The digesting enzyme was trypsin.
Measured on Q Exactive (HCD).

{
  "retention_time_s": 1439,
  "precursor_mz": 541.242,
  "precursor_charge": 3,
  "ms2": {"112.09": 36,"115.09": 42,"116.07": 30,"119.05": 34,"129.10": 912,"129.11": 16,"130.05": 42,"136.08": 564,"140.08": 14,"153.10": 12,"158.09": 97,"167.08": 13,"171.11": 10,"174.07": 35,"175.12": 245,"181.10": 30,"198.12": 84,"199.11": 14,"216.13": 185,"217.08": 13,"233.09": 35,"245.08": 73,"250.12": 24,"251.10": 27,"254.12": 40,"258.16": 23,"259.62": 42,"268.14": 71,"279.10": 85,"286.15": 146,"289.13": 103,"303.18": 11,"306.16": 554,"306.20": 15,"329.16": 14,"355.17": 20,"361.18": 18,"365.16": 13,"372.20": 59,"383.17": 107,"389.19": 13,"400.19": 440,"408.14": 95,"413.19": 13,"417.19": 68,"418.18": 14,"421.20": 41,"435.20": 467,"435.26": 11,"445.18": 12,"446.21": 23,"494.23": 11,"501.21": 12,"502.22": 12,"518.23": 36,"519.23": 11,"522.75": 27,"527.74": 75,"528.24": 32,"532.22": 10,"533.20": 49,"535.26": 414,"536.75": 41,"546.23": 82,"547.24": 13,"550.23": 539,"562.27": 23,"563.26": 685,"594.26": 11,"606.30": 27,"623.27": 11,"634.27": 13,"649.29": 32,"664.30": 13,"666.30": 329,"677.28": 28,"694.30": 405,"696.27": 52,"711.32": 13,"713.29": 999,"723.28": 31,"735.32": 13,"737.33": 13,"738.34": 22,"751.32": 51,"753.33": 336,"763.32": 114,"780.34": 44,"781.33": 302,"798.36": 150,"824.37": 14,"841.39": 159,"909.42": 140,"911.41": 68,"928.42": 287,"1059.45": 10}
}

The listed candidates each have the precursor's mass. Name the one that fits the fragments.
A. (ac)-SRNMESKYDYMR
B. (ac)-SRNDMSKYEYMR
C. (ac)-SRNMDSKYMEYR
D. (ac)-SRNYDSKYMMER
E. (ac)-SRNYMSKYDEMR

E fits best. b and y ions that find a matching peak: 5 for A, 5 for B, 4 for C, 10 for D and 18 for E.

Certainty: very high
Matched peaks:
* 713.29 = y5
* 563.26 = b4
* 136.08 = imm. Y
* 306.16 = y2
* 550.23 = y4
* 435.20 = y3
* 400.19 = b3
* 535.26 = a4
* 694.30 = b5
* 753.33 = a6
* 666.30 = a5
* 781.33 = b6
* 928.42 = y7
* 175.12 = y1
* 216.13 = SK internal
* 841.39 = y6
* 286.15 = b2
* 909.42 = b7
* 763.32 = b6-H2O
* 383.17 = b3-NH3
* 289.13 = y2-NH3
* 158.09 = y1-NH3
* 408.14 = YDE internal
* 279.10 = YD internal
* 198.12 = SK-H2O internal
* 546.23 = b4-NH3
* 527.74 = b8-H2O++
* 245.08 = DE internal
* 417.19 = y3-H2O
* 372.20 = a3
* 533.20 = y4-NH3
* 130.05 = b1
* 536.75 = b8++
* 421.20 = y6++
* 112.09 = imm. R-NH3
* 528.24 = b8-NH3++
* 677.28 = b5-NH3
* 251.10 = YD-CO internal
* 258.16 = a2
* 446.21 = b7-H2O++
* 418.18 = y3-NH3
* 217.08 = DE-CO internal
* 594.26 = b9++
* 494.23 = SKYD internal
* 1059.45 = y8
* 532.22 = y4-H2O